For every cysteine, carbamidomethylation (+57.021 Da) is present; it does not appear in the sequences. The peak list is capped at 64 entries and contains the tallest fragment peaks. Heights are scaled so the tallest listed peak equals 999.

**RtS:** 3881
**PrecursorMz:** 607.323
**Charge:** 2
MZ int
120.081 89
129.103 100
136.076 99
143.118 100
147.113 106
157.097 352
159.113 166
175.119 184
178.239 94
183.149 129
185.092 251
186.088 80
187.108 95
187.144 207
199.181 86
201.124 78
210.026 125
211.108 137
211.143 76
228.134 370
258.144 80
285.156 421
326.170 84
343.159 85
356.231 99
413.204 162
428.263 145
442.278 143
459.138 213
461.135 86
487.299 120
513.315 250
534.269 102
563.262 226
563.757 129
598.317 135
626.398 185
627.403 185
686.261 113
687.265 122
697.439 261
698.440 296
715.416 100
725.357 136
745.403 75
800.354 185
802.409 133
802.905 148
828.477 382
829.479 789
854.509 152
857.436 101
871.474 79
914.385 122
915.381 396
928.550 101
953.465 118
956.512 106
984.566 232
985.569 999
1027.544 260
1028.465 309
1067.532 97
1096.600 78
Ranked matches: not identified
Measured neutral mass: 1212.631 Da

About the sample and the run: Source species: Moorella thermoacetica ATCC 39073. Experimental condition: strain: ATCC 39073. Digest: trypsin. MS/MS on Orbitrap Fusion Lumos, fragmentation by HCD.